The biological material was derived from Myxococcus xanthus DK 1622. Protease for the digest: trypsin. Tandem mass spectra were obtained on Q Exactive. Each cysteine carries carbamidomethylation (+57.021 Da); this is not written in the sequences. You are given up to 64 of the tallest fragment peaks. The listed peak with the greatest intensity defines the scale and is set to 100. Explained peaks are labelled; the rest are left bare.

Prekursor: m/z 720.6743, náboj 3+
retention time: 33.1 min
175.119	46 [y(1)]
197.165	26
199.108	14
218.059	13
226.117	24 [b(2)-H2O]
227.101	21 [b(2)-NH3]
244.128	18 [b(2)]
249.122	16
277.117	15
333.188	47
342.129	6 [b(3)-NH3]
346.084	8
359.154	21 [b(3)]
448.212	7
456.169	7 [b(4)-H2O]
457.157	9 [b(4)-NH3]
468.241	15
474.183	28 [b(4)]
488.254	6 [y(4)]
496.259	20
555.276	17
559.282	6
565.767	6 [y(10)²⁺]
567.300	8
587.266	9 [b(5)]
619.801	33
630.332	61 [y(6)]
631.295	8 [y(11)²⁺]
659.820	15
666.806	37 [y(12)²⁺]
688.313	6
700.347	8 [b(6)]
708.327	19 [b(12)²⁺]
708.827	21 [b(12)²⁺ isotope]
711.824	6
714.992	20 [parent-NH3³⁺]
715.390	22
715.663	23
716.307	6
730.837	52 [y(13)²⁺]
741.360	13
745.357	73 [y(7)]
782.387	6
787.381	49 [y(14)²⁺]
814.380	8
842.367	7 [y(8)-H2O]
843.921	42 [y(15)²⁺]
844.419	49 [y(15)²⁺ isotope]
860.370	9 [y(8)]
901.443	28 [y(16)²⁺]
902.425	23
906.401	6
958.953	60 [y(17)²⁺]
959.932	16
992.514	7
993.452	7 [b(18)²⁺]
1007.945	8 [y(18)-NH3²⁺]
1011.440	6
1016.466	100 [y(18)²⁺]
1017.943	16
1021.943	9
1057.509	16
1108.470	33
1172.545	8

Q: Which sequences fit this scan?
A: KDDDLIQAMNRN(deam)DAAGQQR
Estimated confidence: 0.90
Also possible: KDDDLIQAMN(deam)RNDAAGQQR - 0.05
The site of the modification is ambiguous.